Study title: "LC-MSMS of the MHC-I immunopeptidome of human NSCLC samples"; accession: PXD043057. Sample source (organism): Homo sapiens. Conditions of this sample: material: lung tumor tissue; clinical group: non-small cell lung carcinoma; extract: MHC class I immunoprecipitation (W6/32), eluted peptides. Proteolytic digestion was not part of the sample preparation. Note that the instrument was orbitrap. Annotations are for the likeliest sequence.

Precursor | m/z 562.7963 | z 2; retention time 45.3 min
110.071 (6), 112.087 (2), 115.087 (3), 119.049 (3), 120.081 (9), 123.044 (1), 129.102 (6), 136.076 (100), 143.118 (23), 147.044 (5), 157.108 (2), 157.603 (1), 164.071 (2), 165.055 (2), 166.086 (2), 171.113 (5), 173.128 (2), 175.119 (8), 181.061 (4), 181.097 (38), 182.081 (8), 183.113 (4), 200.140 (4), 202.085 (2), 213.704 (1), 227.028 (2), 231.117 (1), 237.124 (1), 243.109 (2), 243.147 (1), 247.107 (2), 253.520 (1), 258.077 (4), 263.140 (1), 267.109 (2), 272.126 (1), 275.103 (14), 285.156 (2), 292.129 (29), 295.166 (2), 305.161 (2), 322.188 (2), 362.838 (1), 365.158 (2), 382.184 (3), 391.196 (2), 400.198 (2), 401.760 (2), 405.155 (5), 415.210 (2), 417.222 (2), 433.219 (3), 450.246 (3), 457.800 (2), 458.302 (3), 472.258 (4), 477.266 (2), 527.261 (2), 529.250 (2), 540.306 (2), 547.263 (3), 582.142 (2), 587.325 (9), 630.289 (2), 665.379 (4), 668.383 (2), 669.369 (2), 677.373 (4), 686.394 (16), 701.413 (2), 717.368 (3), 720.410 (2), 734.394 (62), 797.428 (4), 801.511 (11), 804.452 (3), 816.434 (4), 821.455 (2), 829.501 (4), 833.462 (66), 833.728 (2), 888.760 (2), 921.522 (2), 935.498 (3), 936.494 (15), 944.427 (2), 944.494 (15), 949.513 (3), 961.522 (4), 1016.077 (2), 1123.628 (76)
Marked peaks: immonium R-NH3 112.087, immonium F 120.081, immonium Y 136.076, int GI-CO 143.118, y1 166.086, int GI 171.113, int NQ 243.109, b2-NH3 275.103, int QVG 285.156, b2 292.129, y2-NH3 305.161, y2 322.188, b3 391.196, y3-NH3 433.219, y3 450.246, y4-NH3 547.263, y5 677.373, y6-NH3 717.368, y6 734.394, y7-NH3 816.434, y7 833.462, y8-NH3 944.494, y8 961.522
Best match: YQVGINQRF
Est. probability: 0.99
PTMs: none
Formula: C51H77N15O14
Precursor mass error: +0.5 ppm
Intensity explained: 52%
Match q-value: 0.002
Precursor neutral mass: 1123.578 Da